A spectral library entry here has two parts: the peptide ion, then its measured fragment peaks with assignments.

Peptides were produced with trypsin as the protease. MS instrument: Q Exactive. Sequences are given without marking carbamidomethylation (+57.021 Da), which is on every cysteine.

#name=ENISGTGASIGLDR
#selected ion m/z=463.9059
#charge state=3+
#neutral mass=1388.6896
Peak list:
m/z=102.06 abundance=7 annotation=a1,
m/z=104.05 abundance=5,
m/z=110.07 abundance=7,
m/z=112.09 abundance=4 annotation=Imm-R-NH3,
m/z=113.07 abundance=5,
m/z=115.09 abundance=3,
m/z=116.07 abundance=6,
m/z=120.08 abundance=13,
m/z=129.07 abundance=4 annotation=int GA,
m/z=129.10 abundance=15,
m/z=130.09 abundance=4,
m/z=136.08 abundance=14,
m/z=141.07 abundance=3 annotation=int GT-H2O,
m/z=143.12 abundance=12 annotation=int IG-CO,
m/z=147.11 abundance=5,
m/z=155.12 abundance=2,
m/z=158.06 abundance=3,
m/z=158.09 abundance=9 annotation=y1-NH3,
m/z=159.08 abundance=5 annotation=int GT,
m/z=171.11 abundance=5 annotation=int IG,
m/z=173.13 abundance=20 annotation=int IS-CO,
m/z=175.12 abundance=51 annotation=y1,
m/z=181.06 abundance=4,
m/z=181.13 abundance=2,
m/z=183.11 abundance=3 annotation=int IS-H2O,
m/z=198.09 abundance=6,
m/z=199.07 abundance=2,
m/z=200.14 abundance=2,
m/z=201.12 abundance=5 annotation=int IS,
m/z=207.11 abundance=3,
m/z=209.06 abundance=3,
m/z=215.14 abundance=2,
m/z=216.10 abundance=6 annotation=a2,
m/z=226.08 abundance=11 annotation=b2-H2O,
m/z=228.10 abundance=3,
m/z=244.09 abundance=14 annotation=b2,
m/z=255.11 abundance=2,
m/z=273.12 abundance=12 annotation=y2-NH3,
m/z=285.12 abundance=2,
m/z=290.15 abundance=7 annotation=y2,
m/z=294.15 abundance=6,
m/z=311.17 abundance=3,
m/z=327.13 abundance=5,
m/z=339.17 abundance=3 annotation=b3-H2O,
m/z=345.22 abundance=2,
m/z=359.03 abundance=2,
m/z=403.23 abundance=5 annotation=y3,
m/z=408.19 abundance=2,
m/z=425.22 abundance=2,
m/z=426.20 abundance=5 annotation=b4-H2O,
m/z=426.31 abundance=13,
m/z=442.89 abundance=2,
m/z=442.95 abundance=2,
m/z=443.22 abundance=5 annotation=y4-NH3,
m/z=444.29 abundance=3,
m/z=460.25 abundance=100 annotation=y4,
m/z=523.36 abundance=2,
m/z=573.34 abundance=15 annotation=y5,
m/z=660.37 abundance=15 annotation=y6,
m/z=673.36 abundance=3,
m/z=719.05 abundance=6,
m/z=721.05 abundance=9,
m/z=770.42 abundance=19 annotation=y8-H2O,
m/z=788.42 abundance=2 annotation=y8
END
How sure: near certain

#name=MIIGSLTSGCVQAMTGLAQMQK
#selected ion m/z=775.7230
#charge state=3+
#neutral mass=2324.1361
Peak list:
m/z=101.07 abundance=23 annotation=Imm-Q,
m/z=104.05 abundance=31 annotation=Imm-M,
m/z=120.08 abundance=40,
m/z=129.10 abundance=22 annotation=y1-H2O,
m/z=130.09 abundance=13 annotation=y1-NH3,
m/z=133.04 abundance=14 annotation=Imm-C(cam),
m/z=136.08 abundance=5,
m/z=143.12 abundance=7 annotation=int IG-CO,
m/z=147.11 abundance=15 annotation=y1,
m/z=157.13 abundance=6 annotation=int LA-CO,
m/z=159.08 abundance=5 annotation=int TG,
m/z=159.09 abundance=4,
m/z=165.10 abundance=6,
m/z=171.11 abundance=8 annotation=int IG,
m/z=185.13 abundance=6 annotation=int LA,
m/z=185.17 abundance=14,
m/z=200.10 abundance=19 annotation=int QA,
m/z=201.12 abundance=4 annotation=int SL,
m/z=204.14 abundance=6,
m/z=213.16 abundance=10,
m/z=214.08 abundance=4,
m/z=215.14 abundance=5 annotation=int LT,
m/z=217.14 abundance=100 annotation=a2,
m/z=218.06 abundance=5 annotation=int GC,
m/z=226.12 abundance=4,
m/z=228.14 abundance=10 annotation=int VQ,
m/z=240.13 abundance=13,
m/z=242.15 abundance=4 annotation=int GLA,
m/z=245.13 abundance=43 annotation=b2,
m/z=258.15 abundance=19 annotation=y2-NH3,
m/z=260.11 abundance=12 annotation=int CV,
m/z=272.16 abundance=6 annotation=int TGL,
m/z=275.17 abundance=12 annotation=y2,
m/z=276.13 abundance=10,
m/z=299.17 abundance=3 annotation=int VQA,
m/z=305.09 abundance=8 annotation=int SGC,
m/z=313.19 abundance=7 annotation=int LAQ,
m/z=341.18 abundance=5,
m/z=343.22 abundance=26,
m/z=353.22 abundance=4,
m/z=358.22 abundance=3 annotation=b3,
m/z=371.18 abundance=4,
m/z=388.17 abundance=6 annotation=int CVQ,
m/z=406.21 abundance=20 annotation=y3,
m/z=442.37 abundance=3,
m/z=484.26 abundance=9 annotation=b5-H2O,
m/z=502.27 abundance=4 annotation=b5,
m/z=513.31 abundance=7,
m/z=517.25 abundance=8 annotation=y4-NH3,
m/z=534.27 abundance=15 annotation=y4,
m/z=605.31 abundance=26 annotation=y5,
m/z=638.30 abundance=3,
m/z=716.41 abundance=4 annotation=b7,
m/z=718.40 abundance=4 annotation=y6,
m/z=758.37 abundance=4,
m/z=767.38 abundance=3,
m/z=876.47 abundance=40 annotation=y8,
m/z=929.47 abundance=5,
m/z=1007.51 abundance=23 annotation=y9,
m/z=1060.59 abundance=4,
m/z=1078.55 abundance=24 annotation=y10,
m/z=1206.60 abundance=3 annotation=y11,
m/z=1375.63 abundance=6,
m/z=1421.64 abundance=34
END
How sure: near certain

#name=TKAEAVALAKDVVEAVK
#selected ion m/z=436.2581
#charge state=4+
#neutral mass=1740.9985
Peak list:
m/z=102.05 abundance=9 annotation=Imm-E,
m/z=110.07 abundance=3,
m/z=120.08 abundance=8,
m/z=129.10 abundance=100 annotation=y1-H2O,
m/z=130.09 abundance=28 annotation=y1-NH3,
m/z=136.08 abundance=9,
m/z=139.09 abundance=3,
m/z=143.12 abundance=11,
m/z=147.11 abundance=36 annotation=y1,
m/z=155.12 abundance=6,
m/z=157.13 abundance=26,
m/z=173.09 abundance=6,
m/z=173.13 abundance=3,
m/z=183.11 abundance=4,
m/z=185.13 abundance=13,
m/z=187.11 abundance=3,
m/z=200.14 abundance=14,
m/z=201.09 abundance=11,
m/z=212.14 abundance=3 annotation=b2-H2O,
m/z=215.10 abundance=4,
m/z=228.13 abundance=7,
m/z=228.17 abundance=2 annotation=y2-H2O,
m/z=230.15 abundance=8 annotation=b2,
m/z=235.11 abundance=2,
m/z=239.14 abundance=2,
m/z=246.18 abundance=11 annotation=y2,
m/z=266.15 abundance=2,
m/z=272.12 abundance=4 annotation=int AEA,
m/z=283.18 abundance=7 annotation=b3-H2O,
m/z=286.67 abundance=2,
m/z=300.15 abundance=8 annotation=int EAV,
m/z=301.19 abundance=5 annotation=b3,
m/z=315.17 abundance=4 annotation=int AKD,
m/z=317.22 abundance=7 annotation=y3,
m/z=341.22 abundance=4,
m/z=343.20 abundance=6 annotation=int KDV,
m/z=428.21 abundance=4,
m/z=428.26 abundance=3,
m/z=430.23 abundance=3 annotation=b4,
m/z=443.82 abundance=4,
m/z=444.26 abundance=3 annotation=y8^2,
m/z=446.26 abundance=12 annotation=y4,
m/z=483.26 abundance=4 annotation=b5-H2O,
m/z=484.27 abundance=2,
m/z=499.29 abundance=3,
m/z=501.27 abundance=26 annotation=b5,
m/z=514.25 abundance=9,
m/z=536.32 abundance=3 annotation=y10^2,
m/z=545.33 abundance=2 annotation=y5,
m/z=546.33 abundance=2,
m/z=571.84 abundance=3 annotation=y11^2,
m/z=572.33 abundance=4,
m/z=598.36 abundance=3,
m/z=600.33 abundance=5 annotation=b6,
m/z=644.40 abundance=5 annotation=y6,
m/z=645.39 abundance=2,
m/z=759.42 abundance=26 annotation=y7,
m/z=869.50 abundance=3 annotation=y8-H2O,
m/z=887.52 abundance=3 annotation=y8,
m/z=897.50 abundance=2,
m/z=958.55 abundance=9 annotation=y9,
m/z=1582.41 abundance=3,
m/z=1599.08 abundance=4,
m/z=1734.58 abundance=3
END
How sure: near certain

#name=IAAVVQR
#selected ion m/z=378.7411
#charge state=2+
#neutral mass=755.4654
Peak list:
m/z=101.07 abundance=4 annotation=Imm-Q,
m/z=110.07 abundance=40,
m/z=112.09 abundance=7 annotation=Imm-R-NH3,
m/z=113.07 abundance=2,
m/z=115.09 abundance=5 annotation=int AA-CO,
m/z=116.07 abundance=5,
m/z=120.08 abundance=3,
m/z=129.10 abundance=20,
m/z=130.09 abundance=13,
m/z=136.08 abundance=5,
m/z=143.08 abundance=6 annotation=int AA,
m/z=143.12 abundance=13 annotation=int AV-CO,
m/z=147.11 abundance=13,
m/z=157.11 abundance=3 annotation=y1-H2O,
m/z=157.13 abundance=49 annotation=a2,
m/z=158.09 abundance=10 annotation=y1-NH3,
m/z=171.11 abundance=11 annotation=int AV,
m/z=171.15 abundance=2,
m/z=175.12 abundance=55 annotation=y1,
m/z=178.13 abundance=2,
m/z=185.13 abundance=37 annotation=b2,
m/z=196.14 abundance=3,
m/z=197.13 abundance=9,
m/z=200.14 abundance=2 annotation=int VQ-CO,
m/z=223.16 abundance=10,
m/z=226.12 abundance=3,
m/z=228.13 abundance=12 annotation=int VQ,
m/z=242.15 abundance=13 annotation=int AAV,
m/z=243.09 abundance=2,
m/z=246.09 abundance=4,
m/z=251.15 abundance=14,
m/z=255.11 abundance=7,
m/z=256.17 abundance=6 annotation=b3,
m/z=260.20 abundance=4,
m/z=268.14 abundance=7,
m/z=269.12 abundance=6,
m/z=270.18 abundance=2 annotation=int AVV,
m/z=272.17 abundance=3,
m/z=273.12 abundance=6,
m/z=286.15 abundance=21 annotation=y2-NH3,
m/z=292.10 abundance=2,
m/z=303.18 abundance=9 annotation=y2,
m/z=331.62 abundance=3,
m/z=340.13 abundance=11,
m/z=340.62 abundance=18,
m/z=341.22 abundance=2 annotation=int AAVV,
m/z=349.63 abundance=9,
m/z=359.18 abundance=2,
m/z=364.18 abundance=7,
m/z=368.19 abundance=5,
m/z=370.15 abundance=8,
m/z=385.22 abundance=13 annotation=y3-NH3,
m/z=402.25 abundance=33 annotation=y3,
m/z=443.23 abundance=2,
m/z=485.18 abundance=21,
m/z=496.24 abundance=5,
m/z=501.31 abundance=29 annotation=y4,
m/z=511.20 abundance=38,
m/z=517.27 abundance=5,
m/z=555.33 abundance=2 annotation=y5-NH3,
m/z=572.35 abundance=100 annotation=y5,
m/z=626.22 abundance=3,
m/z=643.39 abundance=98 annotation=y6,
m/z=697.26 abundance=33
END
How sure: near certain

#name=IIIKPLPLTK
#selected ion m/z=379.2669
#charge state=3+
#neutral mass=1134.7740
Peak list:
m/z=101.11 abundance=1 annotation=Imm-K,
m/z=104.05 abundance=4,
m/z=115.09 abundance=1,
m/z=120.08 abundance=2,
m/z=129.10 abundance=100 annotation=y1-H2O,
m/z=130.09 abundance=7 annotation=y1-NH3,
m/z=147.11 abundance=9 annotation=y1,
m/z=158.09 abundance=1,
m/z=175.12 abundance=2,
m/z=183.15 abundance=19 annotation=int PL-CO,
m/z=187.14 abundance=2 annotation=int LT-CO,
m/z=197.17 abundance=3,
m/z=199.18 abundance=36 annotation=a2,
m/z=211.14 abundance=21 annotation=int PL,
m/z=215.14 abundance=2 annotation=int LT,
m/z=217.14 abundance=2,
m/z=221.13 abundance=1,
m/z=225.16 abundance=1,
m/z=227.18 abundance=6 annotation=b2,
m/z=229.65 abundance=3 annotation=y4^2,
m/z=230.15 abundance=6 annotation=y2-H2O,
m/z=242.19 abundance=5 annotation=int IK,
m/z=248.16 abundance=24 annotation=y2,
m/z=254.15 abundance=2,
m/z=293.22 abundance=5,
m/z=294.18 abundance=4 annotation=int PLT-H2O,
m/z=302.15 abundance=2,
m/z=308.20 abundance=4 annotation=int PLP,
m/z=312.19 abundance=10 annotation=int PLT,
m/z=321.23 abundance=2,
m/z=330.21 abundance=2,
m/z=339.24 abundance=4 annotation=int IKP,
m/z=345.23 abundance=4,
m/z=361.25 abundance=5 annotation=y3,
m/z=367.23 abundance=3,
m/z=398.77 abundance=2 annotation=y7^2,
m/z=421.28 abundance=3 annotation=int PLPL,
m/z=422.28 abundance=1,
m/z=424.33 abundance=3,
m/z=440.29 abundance=7 annotation=y4-H2O,
m/z=452.32 abundance=1 annotation=int IIKP,
m/z=458.30 abundance=58 annotation=y4,
m/z=463.28 abundance=1,
m/z=537.41 abundance=2,
m/z=571.39 abundance=4 annotation=y5,
m/z=589.35 abundance=3,
m/z=621.49 abundance=2,
m/z=646.37 abundance=9,
m/z=650.43 abundance=2 annotation=y6-H2O,
m/z=668.44 abundance=29 annotation=y6,
m/z=796.54 abundance=4 annotation=y7
END
How sure: near certain

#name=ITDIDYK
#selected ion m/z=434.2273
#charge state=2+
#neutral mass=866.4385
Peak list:
m/z=101.07 abundance=4,
m/z=101.11 abundance=4 annotation=Imm-K,
m/z=102.06 abundance=26,
m/z=104.05 abundance=22,
m/z=120.08 abundance=24,
m/z=129.07 abundance=11,
m/z=129.10 abundance=100 annotation=y1-H2O,
m/z=130.09 abundance=30 annotation=y1-NH3,
m/z=136.08 abundance=24 annotation=Imm-Y,
m/z=141.10 abundance=5,
m/z=143.12 abundance=10,
m/z=147.11 abundance=48 annotation=y1,
m/z=155.12 abundance=9,
m/z=157.13 abundance=82,
m/z=158.09 abundance=10,
m/z=167.08 abundance=20,
m/z=175.12 abundance=18,
m/z=183.11 abundance=6,
m/z=185.09 abundance=24,
m/z=185.13 abundance=9,
m/z=187.14 abundance=17 annotation=a2,
m/z=197.13 abundance=22 annotation=b2-H2O,
m/z=200.14 abundance=34,
m/z=201.12 abundance=28,
m/z=215.14 abundance=24 annotation=b2,
m/z=216.13 abundance=5,
m/z=217.08 abundance=17,
m/z=226.12 abundance=13,
m/z=229.12 abundance=19,
m/z=233.10 abundance=28,
m/z=234.14 abundance=23,
m/z=240.13 abundance=6,
m/z=243.13 abundance=6,
m/z=248.16 abundance=12,
m/z=251.10 abundance=6,
m/z=257.16 abundance=6,
m/z=258.15 abundance=17,
m/z=261.09 abundance=15,
m/z=275.17 abundance=5,
m/z=283.14 abundance=10,
m/z=283.24 abundance=16,
m/z=299.17 abundance=6,
m/z=310.18 abundance=57 annotation=y2,
m/z=343.22 abundance=6,
m/z=389.15 abundance=4,
m/z=424.73 abundance=5,
m/z=425.20 abundance=7 annotation=y3,
m/z=444.20 abundance=6,
m/z=445.19 abundance=7 annotation=int TDID,
m/z=446.23 abundance=27,
m/z=487.25 abundance=5,
m/z=526.25 abundance=8,
m/z=533.31 abundance=14,
m/z=538.29 abundance=12 annotation=y4,
m/z=551.32 abundance=21,
m/z=556.31 abundance=6,
m/z=573.33 abundance=12,
m/z=618.29 abundance=13,
m/z=653.31 abundance=4 annotation=y5,
m/z=735.36 abundance=20,
m/z=745.38 abundance=14,
m/z=754.36 abundance=28 annotation=y6,
m/z=848.44 abundance=18,
m/z=858.47 abundance=8
END
How sure: near certain